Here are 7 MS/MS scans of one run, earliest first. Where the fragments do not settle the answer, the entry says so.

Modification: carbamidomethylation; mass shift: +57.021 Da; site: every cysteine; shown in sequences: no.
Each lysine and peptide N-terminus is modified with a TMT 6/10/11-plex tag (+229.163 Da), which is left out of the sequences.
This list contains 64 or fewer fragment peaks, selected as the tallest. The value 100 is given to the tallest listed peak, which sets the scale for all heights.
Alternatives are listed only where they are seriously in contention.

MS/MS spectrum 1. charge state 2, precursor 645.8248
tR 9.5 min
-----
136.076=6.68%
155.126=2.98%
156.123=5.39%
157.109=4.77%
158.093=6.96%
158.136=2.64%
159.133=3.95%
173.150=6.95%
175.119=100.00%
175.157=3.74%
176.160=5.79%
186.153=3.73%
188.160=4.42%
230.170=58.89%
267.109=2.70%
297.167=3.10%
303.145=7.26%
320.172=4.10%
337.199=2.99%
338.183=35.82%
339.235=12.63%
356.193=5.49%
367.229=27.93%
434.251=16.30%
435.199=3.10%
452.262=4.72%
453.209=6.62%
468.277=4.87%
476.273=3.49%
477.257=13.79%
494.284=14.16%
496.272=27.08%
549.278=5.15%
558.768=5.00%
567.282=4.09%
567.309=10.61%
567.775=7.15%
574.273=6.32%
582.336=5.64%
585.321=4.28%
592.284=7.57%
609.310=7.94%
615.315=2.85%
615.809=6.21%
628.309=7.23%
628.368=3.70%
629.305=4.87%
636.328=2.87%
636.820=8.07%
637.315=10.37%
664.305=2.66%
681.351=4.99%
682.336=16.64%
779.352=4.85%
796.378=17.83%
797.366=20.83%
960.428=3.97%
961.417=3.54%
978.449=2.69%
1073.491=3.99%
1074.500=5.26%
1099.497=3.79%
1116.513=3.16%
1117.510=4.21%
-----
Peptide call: HEAN(deam)DYRR (0.99)
What each peak is: y1 (175.119), y3 (494.284), y4 (609.310), b1 (367.229), b2 (496.272), b3 (567.309), b4 (682.336), b5 (797.366), b6 (960.428), b7 2+ (558.768), y1-H2O (157.109), y1-NH3 (158.093), y3-H2O (476.273), y3-NH3 (477.257), y4-NH3 (592.284), b5-H2O (779.352), b7-NH3 (1099.497), a1 (339.235), a2 (468.277), precursor-H2O 2+ (636.820), precursor-NH3 2+ (637.315), int(YR) (320.172), int(DYR) (435.199), imm(Y) (136.076), tag ion (230.170)

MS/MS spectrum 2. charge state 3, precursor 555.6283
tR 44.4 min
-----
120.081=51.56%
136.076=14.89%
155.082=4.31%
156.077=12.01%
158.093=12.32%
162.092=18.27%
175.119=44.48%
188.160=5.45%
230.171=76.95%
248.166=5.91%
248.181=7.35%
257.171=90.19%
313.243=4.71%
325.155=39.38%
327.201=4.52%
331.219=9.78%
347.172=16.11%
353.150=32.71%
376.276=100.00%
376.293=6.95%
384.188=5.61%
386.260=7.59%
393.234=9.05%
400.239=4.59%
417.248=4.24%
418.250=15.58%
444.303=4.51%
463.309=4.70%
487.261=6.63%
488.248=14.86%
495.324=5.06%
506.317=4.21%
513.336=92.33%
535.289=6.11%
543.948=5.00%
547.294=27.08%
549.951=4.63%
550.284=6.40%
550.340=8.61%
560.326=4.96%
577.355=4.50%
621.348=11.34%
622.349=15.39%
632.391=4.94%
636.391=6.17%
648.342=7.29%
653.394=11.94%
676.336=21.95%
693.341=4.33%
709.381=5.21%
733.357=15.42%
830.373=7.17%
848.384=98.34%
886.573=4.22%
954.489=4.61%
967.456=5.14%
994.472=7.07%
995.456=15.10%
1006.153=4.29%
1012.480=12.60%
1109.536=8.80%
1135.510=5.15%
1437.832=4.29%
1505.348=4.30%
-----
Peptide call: TSEEGDFRHK as its M+1 isotope (0.90)
What each peak is: y1 (376.276), y2 (513.336), y2 2+ (257.171), b1 (331.219), b2 (418.250), b3 (547.294), b4 (676.336), b5 (733.357), b6 (848.384), b7 (995.456), y2-H2O (495.324), b2-H2O (400.239), b6-H2O (830.373), a4 (648.342), a7 (967.456), imm(F) (120.081), tag ion (230.171)

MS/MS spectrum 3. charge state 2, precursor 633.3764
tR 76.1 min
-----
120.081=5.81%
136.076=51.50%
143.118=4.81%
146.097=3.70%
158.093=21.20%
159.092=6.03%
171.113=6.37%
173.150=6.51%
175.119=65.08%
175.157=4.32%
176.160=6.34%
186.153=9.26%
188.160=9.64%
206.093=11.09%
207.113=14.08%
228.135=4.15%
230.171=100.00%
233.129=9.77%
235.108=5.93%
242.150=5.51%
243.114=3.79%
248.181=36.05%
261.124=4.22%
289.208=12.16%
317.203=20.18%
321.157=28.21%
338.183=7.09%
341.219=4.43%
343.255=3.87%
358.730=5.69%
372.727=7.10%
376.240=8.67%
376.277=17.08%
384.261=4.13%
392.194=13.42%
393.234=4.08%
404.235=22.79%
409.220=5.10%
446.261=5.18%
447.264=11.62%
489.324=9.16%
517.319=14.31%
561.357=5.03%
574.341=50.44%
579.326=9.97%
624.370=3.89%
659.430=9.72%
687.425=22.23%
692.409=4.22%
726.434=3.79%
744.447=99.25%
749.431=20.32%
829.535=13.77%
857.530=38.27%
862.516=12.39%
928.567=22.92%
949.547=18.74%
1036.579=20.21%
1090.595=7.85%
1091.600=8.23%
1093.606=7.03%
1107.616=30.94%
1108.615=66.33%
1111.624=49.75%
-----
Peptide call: SSLGLGLAYR (0.99)
What each peak is: y1 (175.119), y2 (338.183), y3 (409.220), y5 (579.326), y6 (692.409), y7 (749.431), y8 (862.516), y9 (949.547), b1 (317.203), b2 (404.235), b3 (517.319), b4 (574.341), b5 (687.425), b6 (744.447), b7 (857.530), b8 (928.567), y1-NH3 (158.093), y2-NH3 (321.157), y3-NH3 (392.194), b6-H2O (726.434), a1 (289.208), a2 (376.240), a3 (489.324), a5 (659.430), a7 (829.535), precursor-H2O 2+ (624.370), int(LG-CO) (143.118), int(LG) (171.113), int(AY-CO) (207.113), int(GLG) (228.135), int(AY) (235.108), int(GLA) (242.150), int(LGLG) (341.219), imm(Y) (136.076), tag ion (230.171)

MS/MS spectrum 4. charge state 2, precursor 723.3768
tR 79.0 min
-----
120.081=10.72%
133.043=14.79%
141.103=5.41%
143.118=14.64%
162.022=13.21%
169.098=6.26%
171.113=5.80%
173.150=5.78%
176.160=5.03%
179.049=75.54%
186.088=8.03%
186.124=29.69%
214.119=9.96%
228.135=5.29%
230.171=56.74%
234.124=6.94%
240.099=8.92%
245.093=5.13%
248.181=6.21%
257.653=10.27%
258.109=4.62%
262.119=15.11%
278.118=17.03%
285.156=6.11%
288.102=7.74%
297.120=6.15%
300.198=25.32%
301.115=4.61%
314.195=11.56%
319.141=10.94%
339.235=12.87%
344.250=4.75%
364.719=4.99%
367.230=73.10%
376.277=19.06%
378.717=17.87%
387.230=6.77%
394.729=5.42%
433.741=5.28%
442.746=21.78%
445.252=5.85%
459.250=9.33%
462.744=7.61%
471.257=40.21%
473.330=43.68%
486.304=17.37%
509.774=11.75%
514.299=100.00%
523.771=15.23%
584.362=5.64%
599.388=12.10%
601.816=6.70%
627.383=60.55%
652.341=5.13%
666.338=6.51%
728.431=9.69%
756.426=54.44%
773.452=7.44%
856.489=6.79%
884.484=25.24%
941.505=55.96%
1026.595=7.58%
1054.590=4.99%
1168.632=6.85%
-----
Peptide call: HFIEQGINVC (0.99)
What each peak is: y1 (179.049), y2 (278.118), b1 (367.230), b2 (514.299), b3 (627.383), b4 (756.426), b5 (884.484), b5 2+ (442.746), b6 (941.505), b6 2+ (471.257), b7 (1054.590), b8 (1168.632), b5-H2O 2+ (433.741), b6-NH3 2+ (462.744), a1 (339.235), a2 (486.304), a3 (599.388), a4 (728.431), a5 (856.489), a7 (1026.595), int(GI-CO) (143.118), int(GI) (171.113), int(QG) (186.088), int(NV-CO) (186.124), int(NV) (214.119), int(IN) (228.135), int(EQ-H2O) (240.099), int(EQ) (258.109), int(GIN) (285.156), imm(F) (120.081), imm(C(cam)) (133.043), tag ion (230.171)

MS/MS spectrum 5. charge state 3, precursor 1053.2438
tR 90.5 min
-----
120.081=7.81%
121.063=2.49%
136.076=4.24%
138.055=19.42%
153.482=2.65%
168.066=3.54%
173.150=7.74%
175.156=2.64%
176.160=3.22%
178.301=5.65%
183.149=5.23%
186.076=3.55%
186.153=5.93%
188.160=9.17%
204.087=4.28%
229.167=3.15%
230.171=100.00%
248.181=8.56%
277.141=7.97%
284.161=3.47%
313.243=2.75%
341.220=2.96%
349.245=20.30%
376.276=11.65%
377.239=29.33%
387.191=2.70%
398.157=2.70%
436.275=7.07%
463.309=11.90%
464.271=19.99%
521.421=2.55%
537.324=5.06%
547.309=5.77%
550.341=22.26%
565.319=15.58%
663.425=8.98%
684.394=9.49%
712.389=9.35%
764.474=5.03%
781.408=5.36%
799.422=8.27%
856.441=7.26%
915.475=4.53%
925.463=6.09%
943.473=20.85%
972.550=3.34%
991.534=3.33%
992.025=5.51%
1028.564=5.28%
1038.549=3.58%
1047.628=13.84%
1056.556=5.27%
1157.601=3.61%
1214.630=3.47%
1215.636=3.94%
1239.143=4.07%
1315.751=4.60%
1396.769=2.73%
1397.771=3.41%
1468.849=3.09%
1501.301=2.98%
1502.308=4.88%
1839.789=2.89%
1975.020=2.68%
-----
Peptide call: FSTFSGSITGPLYTHRQPSVTISSK as its M+1 isotope (0.95)
What each peak is: y1 (376.276), y2 (463.309), y3 (550.341), y4 (663.425), y5 (764.474), y8 (1047.628), y11 (1468.849), b1 (377.239), b2 (464.271), b3 (565.319), b4 (712.389), b5 (799.422), b6 (856.441), b7 (943.473), b8 (1056.556), b9 (1157.601), b10 (1214.630), b3-H2O (547.309), b5-H2O (781.408), b7-H2O (925.463), b8-H2O (1038.549), b21-NH3 2+ (1239.143), a1 (349.245), a2 (436.275), a3 (537.324), a4 (684.394), a7 (915.475), a8 (1028.564), int(PSV) (284.161), imm(F) (120.081), imm(Y) (136.076), tag ion (230.171), b10 isotope (1215.636)

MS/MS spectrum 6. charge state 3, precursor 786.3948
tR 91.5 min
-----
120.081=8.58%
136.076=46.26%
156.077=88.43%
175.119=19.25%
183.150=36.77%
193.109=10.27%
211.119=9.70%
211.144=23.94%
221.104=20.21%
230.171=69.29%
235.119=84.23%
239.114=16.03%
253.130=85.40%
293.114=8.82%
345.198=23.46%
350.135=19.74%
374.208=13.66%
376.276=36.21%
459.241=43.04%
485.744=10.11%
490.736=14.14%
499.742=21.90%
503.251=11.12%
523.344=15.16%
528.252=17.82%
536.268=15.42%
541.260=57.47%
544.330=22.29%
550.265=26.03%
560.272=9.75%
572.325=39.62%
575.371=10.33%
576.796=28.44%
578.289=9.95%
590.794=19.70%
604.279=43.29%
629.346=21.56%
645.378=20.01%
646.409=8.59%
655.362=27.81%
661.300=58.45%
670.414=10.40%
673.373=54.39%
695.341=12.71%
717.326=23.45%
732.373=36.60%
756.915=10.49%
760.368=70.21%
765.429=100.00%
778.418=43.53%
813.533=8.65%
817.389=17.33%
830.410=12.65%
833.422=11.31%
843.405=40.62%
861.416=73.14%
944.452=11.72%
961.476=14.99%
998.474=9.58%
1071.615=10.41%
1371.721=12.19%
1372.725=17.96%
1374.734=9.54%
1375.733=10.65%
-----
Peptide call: EGGVTLAPSHPTHGAQADPER as its M+1 isotope (0.40); none of these (0.60)
What each peak is: y1 (175.119), y8 (843.405), y9 2+ (490.736), y10 2+ (541.260), b4 (572.325), b5 (673.373), y16-H2O 2+ (833.422), b5-H2O (655.362), b11-H2O 2+ (629.346), a4 (544.330), a5 (645.378), tag ion (230.171)

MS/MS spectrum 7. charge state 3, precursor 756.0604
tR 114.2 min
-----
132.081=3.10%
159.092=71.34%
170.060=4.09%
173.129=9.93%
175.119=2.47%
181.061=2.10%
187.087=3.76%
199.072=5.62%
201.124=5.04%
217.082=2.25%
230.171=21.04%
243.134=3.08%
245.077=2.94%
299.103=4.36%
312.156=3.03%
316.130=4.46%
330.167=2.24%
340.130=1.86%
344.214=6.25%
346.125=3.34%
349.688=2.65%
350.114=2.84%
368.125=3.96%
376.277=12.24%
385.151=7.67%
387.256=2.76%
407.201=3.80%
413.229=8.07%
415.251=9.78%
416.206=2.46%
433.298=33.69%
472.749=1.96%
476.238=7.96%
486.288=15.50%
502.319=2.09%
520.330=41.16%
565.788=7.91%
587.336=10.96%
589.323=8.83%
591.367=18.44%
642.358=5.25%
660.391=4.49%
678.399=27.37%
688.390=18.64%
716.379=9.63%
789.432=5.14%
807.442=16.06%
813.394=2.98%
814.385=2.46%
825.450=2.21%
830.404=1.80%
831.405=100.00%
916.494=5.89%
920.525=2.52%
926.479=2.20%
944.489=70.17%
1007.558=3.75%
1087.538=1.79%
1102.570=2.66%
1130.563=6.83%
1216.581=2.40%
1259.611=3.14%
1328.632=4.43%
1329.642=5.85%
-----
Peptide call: NAATEDLWESLESASGK (0.99)
What each peak is: y1 (376.277), y2 (433.298), y3 (520.330), y4 (591.367), y5 (678.399), y6 (807.442), y7 (920.525), y8 (1007.558), b1 (344.214), b2 (415.251), b3 (486.288), b4 (587.336), b5 (716.379), b6 (831.405), b7 (944.489), b8 (1130.563), b9 (1259.611), y3-H2O (502.319), y5-H2O (660.391), y6-H2O (789.432), b6-H2O (813.394), b6-NH3 (814.385), b10-H2O (1328.632), a2 (387.256), a7 (916.494), a8 (1102.570), int(SL-CO) (173.129), int(ES-H2O) (199.072), int(SL) (201.124), int(ES) (217.082), int(LE) (243.134), int(ED) (245.077), int(ESL-H2O) (312.156), int(WE) (316.130), int(ESL) (330.167), int(TED) (346.125), imm(W) (159.092), tag ion (230.171), b10-H2O isotope (1329.642)

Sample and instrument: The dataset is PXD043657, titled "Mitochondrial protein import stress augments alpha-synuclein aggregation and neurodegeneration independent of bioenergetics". Source species: Mus musculus. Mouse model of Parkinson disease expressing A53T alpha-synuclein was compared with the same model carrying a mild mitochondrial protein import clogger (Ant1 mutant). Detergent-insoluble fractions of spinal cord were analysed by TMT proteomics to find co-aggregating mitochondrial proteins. Sample conditions: material: spinal cord, Triton X-100 insoluble fraction; extract: 0.5% Triton X-100 insoluble fraction. Protein digestion was performed with trypsin. Source instrument: Orbitrap Fusion Lumos.